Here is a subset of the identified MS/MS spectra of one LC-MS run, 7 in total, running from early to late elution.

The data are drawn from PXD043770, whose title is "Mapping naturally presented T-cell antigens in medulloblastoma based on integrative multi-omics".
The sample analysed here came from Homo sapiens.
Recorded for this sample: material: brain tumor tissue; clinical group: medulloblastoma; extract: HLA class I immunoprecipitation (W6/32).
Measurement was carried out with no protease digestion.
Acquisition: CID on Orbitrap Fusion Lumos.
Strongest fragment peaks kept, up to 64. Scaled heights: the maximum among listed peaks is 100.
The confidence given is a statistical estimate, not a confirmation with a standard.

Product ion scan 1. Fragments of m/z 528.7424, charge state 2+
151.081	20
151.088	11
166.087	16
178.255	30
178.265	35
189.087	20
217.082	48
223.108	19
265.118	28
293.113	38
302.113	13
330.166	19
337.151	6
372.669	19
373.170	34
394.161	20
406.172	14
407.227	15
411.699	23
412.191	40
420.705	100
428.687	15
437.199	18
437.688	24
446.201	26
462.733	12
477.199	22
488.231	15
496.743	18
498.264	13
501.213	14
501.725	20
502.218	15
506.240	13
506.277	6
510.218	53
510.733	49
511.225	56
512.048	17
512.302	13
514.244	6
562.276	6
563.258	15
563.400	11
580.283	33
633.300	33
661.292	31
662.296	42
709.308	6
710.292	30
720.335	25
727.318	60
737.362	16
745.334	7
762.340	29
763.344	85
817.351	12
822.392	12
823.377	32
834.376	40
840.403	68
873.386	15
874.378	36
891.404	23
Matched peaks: 166.087 y1+ +F, 223.108 y2+ +G, 337.151 y3+ +N, 580.283 y5+ +RS, 727.318 y6+ +M[Oxidation], 840.403 y7+ +I, 420.705 y7++, 217.082 b2+ +SE, 330.166 b3+ +I, 477.199 b4+ +M[Oxidation], 633.300 b5+ +R, 720.335 b6+ +S, 834.376 b7+ +N, 891.404 b8+ +G, 446.201 b8++, 406.172 y4-H2O+, 562.276 y5-H2O+, 563.258 y5-NH3+, 709.308 y6-H2O+, 710.292 y6-NH3+, 822.392 y7-H2O+, 823.377 y7-NH3+, 411.699 y7-H2O++, 412.191 y7-NH3++, 817.351 b7-NH3+, 873.386 b8-H2O+, 874.378 b8-NH3+, 437.199 b8-H2O++, 437.688 b8-NH3++, 189.087 a2+, 496.743 p-CH4SO++
Top hit: SEIM[Oxidation]RSNGF - 0.99
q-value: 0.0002
Protein's organism: Homo sapiens
Measured neutral mass: 1055.470 Da
Order not shown by the fragments: S1-E2

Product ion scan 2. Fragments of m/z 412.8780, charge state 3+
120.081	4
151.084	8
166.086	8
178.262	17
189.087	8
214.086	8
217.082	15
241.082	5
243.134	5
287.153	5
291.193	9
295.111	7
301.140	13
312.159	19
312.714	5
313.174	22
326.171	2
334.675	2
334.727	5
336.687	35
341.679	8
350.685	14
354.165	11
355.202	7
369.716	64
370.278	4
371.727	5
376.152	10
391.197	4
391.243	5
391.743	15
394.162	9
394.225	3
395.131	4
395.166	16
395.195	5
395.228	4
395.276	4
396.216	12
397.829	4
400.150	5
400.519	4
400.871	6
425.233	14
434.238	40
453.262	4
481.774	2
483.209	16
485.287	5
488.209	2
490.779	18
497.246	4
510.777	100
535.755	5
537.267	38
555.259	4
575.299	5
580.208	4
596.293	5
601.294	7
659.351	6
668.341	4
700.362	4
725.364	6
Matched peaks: 166.086 y1+ +F, 537.267 y4+ +NEK, 453.262 y7++ +RLV, 510.777 y8++ +D, 575.299 y9++ +E, 217.082 b2+ +SE, 488.209 b4+ +DR, 601.294 b5+ +L, 700.362 b6+ +V, 350.685 b6++, 341.679 b6-H2O++, 189.087 a2+, 120.081 Imm-F
Top hit: SEDRLVNEKF - 0.99
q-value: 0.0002
Protein's organism: Homo sapiens
Measured neutral mass: 1235.612 Da
Order not shown by the fragments: N7-K9

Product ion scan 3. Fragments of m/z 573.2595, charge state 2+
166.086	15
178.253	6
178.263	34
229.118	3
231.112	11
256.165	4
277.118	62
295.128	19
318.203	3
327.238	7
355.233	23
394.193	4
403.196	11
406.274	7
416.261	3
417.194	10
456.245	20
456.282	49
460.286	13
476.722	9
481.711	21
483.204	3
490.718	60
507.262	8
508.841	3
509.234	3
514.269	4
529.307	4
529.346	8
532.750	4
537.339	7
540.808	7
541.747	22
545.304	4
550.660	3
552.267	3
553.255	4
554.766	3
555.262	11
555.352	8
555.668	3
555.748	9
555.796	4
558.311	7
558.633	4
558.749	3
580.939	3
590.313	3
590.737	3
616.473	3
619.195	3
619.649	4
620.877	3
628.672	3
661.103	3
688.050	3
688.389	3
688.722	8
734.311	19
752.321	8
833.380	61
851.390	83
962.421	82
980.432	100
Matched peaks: 166.086 y1+ +F, 295.128 y2+ +E, 394.193 y3+ +V, 509.234 b4+, 752.321 b6+ +NE, 851.390 b7+ +V, 980.432 b8+ +E, 490.718 b8++, 277.118 y2-H2O+, 734.311 b6-H2O+, 833.380 b7-H2O+, 417.194 b7-H2O++, 962.421 b8-H2O+, 481.711 b8-H2O++, 229.118 internal-EV
Top hit: EEIHNEVEF - 0.99
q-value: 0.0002
Protein's organism: Homo sapiens
Measured neutral mass: 1144.504 Da
Order not shown by the fragments: E1-H4, N5-E6

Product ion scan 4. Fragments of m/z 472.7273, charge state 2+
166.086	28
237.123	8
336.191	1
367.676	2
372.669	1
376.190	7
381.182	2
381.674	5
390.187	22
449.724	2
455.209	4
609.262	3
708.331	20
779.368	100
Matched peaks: 166.086 y1+ +F, 237.123 y2+ +A, 336.191 y3+ +V, 609.262 b5+, 708.331 b6+ +V, 779.368 b7+ +A, 390.187 b7++, 381.182 b7-H2O++, 381.674 b7-NH3++
Top hit: DEHINVAF - 0.90
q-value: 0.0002
Protein's organism: Homo sapiens
Measured neutral mass: 943.440 Da
Order not shown by the fragments: D1-N5

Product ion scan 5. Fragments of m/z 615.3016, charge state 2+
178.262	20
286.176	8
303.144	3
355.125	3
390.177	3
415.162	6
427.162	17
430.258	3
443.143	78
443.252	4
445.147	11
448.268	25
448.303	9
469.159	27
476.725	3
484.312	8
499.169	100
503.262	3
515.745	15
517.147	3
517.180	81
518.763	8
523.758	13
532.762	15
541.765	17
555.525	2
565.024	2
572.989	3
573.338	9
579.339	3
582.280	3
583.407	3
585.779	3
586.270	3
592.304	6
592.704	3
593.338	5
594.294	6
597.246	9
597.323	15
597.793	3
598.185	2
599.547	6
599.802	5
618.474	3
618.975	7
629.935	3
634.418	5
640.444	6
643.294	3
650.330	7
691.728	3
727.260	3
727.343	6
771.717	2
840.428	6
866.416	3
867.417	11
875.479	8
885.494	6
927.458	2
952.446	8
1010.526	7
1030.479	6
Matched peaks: 303.144 y2+ +HF, 390.177 y3+ +S, 503.262 y4+ +L, 650.330 y5+ +F, 875.479 y7+ +PK, 355.125 b3+ +[Gln->pyro-Glu]-QEN, 727.343 b6+ +PKF, 840.428 b7+ +L, 927.458 b8+ +S, 532.762 b9++ +H, 523.758 b9-H2O++
Top hit: [Gln->pyro-Glu]-QENPKFLSHF - 0.90
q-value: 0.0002
Protein's organism: Homo sapiens
Measured neutral mass: 1228.589 Da
Order not shown by the fragments: Q1-N3, P4-K5

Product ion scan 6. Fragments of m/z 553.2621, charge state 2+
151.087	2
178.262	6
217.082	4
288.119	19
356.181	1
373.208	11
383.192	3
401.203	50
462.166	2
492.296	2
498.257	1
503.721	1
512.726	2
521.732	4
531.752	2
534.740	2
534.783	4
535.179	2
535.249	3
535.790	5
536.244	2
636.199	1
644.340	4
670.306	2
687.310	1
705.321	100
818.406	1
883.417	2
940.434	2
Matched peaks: 705.321 y7+, 818.406 y8+ +L, 217.082 b2+ +SE, 288.119 b3+ +A, 401.203 b4+ +L, 498.257 b5+ +P, 670.306 b7+ +GD, 883.417 b9+ +NV, 940.434 b10+ +G, 687.310 y7-H2O+, 383.192 b4-H2O+, 373.208 a4+
Top hit: SEALPGDNVGF - 0.99
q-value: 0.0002
Measured neutral mass: 1104.510 Da
Order not shown by the fragments: S1-E2, G6-D7, N8-V9

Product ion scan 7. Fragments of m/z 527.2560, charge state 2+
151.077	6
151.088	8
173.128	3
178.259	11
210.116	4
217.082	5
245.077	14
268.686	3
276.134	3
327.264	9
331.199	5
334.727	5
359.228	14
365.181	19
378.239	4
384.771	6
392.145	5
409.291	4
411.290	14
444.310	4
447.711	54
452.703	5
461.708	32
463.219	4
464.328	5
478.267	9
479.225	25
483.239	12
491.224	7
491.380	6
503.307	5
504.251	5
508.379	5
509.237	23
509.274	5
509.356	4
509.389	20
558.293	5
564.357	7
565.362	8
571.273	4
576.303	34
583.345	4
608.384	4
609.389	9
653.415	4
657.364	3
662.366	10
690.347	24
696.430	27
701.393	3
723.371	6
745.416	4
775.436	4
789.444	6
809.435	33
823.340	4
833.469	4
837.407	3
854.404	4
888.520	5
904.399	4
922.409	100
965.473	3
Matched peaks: 378.239 y3+ +FVL, 662.366 y5+ +FH, 809.435 y6+ +F, 245.077 b2+ +DE, 392.145 b3+ +F, 823.340 b6+ +FHF, 922.409 b7+ +V, 461.708 b7++, 904.399 b7-H2O+, 452.703 b7-H2O++, 217.082 a2+
Top hit: DEFFHFVL - 0.99
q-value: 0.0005
Protein's organism: Homo sapiens
Measured neutral mass: 1052.497 Da
Order not shown by the fragments: D1-E2, F4-H5
Looks chimeric with: SLFDLNFQA (2+), giving 365.181 y3+, 463.219 b4+, 479.225 y4+, 576.303 b5+, 690.347 b6+, 854.404 y7+, 965.473 b8+